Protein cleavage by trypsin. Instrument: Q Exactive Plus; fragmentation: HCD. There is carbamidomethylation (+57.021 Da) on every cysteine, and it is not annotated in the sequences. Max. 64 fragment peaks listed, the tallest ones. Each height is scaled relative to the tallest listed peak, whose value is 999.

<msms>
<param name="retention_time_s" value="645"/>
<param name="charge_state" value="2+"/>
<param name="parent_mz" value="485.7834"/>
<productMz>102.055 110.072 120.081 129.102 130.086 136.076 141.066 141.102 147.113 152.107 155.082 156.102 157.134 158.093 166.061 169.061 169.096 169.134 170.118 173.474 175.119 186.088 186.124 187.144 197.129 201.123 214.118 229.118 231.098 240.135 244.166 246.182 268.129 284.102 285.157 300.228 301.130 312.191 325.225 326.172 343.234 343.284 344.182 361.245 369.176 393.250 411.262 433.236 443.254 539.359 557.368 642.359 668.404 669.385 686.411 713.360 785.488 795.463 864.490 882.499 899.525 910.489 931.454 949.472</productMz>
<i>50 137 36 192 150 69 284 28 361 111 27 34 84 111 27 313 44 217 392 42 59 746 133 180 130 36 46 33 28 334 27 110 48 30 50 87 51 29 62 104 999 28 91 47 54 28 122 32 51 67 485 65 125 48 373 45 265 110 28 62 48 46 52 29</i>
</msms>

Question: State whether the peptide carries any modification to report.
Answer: Yes. On the peptide: hydroxyisobutyrylation on K5.

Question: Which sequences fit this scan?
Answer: {"ANVEK[+86.0368]PVK": "strong"}

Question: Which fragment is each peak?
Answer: immonium E 102.055 | y1-H2O 129.102 | y1-NH3 130.086 | y1 147.113 | a2 158.093 | b2-NH3 169.061 | int(PV-CO) 169.134 | b2 186.088 | int(NV-CO) 186.124 | int(PV) 197.129 | int(VE-CO) 201.123 | int(NV) 214.118 | int(VE) 229.118 | y2 246.182 | b3-NH3 268.129 | b3 285.157 | int(K[+86.0368]P) 312.191 | y3-H2O 325.225 | int(EK[+86.0368]-H2O) 326.172 | y3 343.234 | int(EK[+86.0368]) 344.182 | int(K[+86.0368]PV) 411.262 | int(VEK[+86.0368]) 443.254 | y4-H2O 539.359 | y4 557.368 | y5-H2O 668.404 | y5-NH3 669.385 | y5 686.411 | y6 785.488 | y7-NH3 882.499 | y7 899.525

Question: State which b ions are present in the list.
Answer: b2 and b3.

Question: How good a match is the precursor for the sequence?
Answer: The mass error is +2.8 ppm, as the calculated m/z is 485.7820.

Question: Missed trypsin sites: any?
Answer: No, none.

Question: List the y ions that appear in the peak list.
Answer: y1, y2, y3, y4, y5, y6 and y7.